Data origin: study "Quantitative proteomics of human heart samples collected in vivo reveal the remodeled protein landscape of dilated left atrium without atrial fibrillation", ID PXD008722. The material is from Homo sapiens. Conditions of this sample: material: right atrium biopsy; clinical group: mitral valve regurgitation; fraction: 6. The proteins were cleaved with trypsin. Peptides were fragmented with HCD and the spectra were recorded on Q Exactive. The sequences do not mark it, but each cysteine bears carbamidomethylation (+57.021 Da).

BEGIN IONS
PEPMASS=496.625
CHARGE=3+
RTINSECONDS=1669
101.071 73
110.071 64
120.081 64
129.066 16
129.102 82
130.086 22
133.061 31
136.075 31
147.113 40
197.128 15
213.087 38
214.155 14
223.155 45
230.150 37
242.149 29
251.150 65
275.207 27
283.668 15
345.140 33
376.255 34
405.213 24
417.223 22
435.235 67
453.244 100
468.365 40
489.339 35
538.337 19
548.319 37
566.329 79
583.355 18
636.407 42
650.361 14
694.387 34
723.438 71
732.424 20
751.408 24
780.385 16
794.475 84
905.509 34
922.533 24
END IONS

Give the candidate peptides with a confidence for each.
  HITTLQASFLTKK - confident, 99%

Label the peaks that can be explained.
- 101.071: Q immonium
- 110.071: H immonium
- 120.081: F immonium
- 129.102: y1-H2O
- 130.086: y1-NH3
- 147.113: y1
- 214.155: int(LQ-CO)
- 223.155: a2
- 230.150: int(TK)
- 242.149: int(LQ)
- 251.150: b2
- 275.207: y2
- 283.668: b5²⁺
- 376.255: y3
- 435.235: b4-H2O
- 453.244: b4
- 489.339: y4
- 538.337: a5
- 548.319: b5-H2O
- 566.329: b5
- 636.407: y5
- 694.387: b6
- 723.438: y6
- 794.475: y7
- 905.509: y8-NH3
- 922.533: y8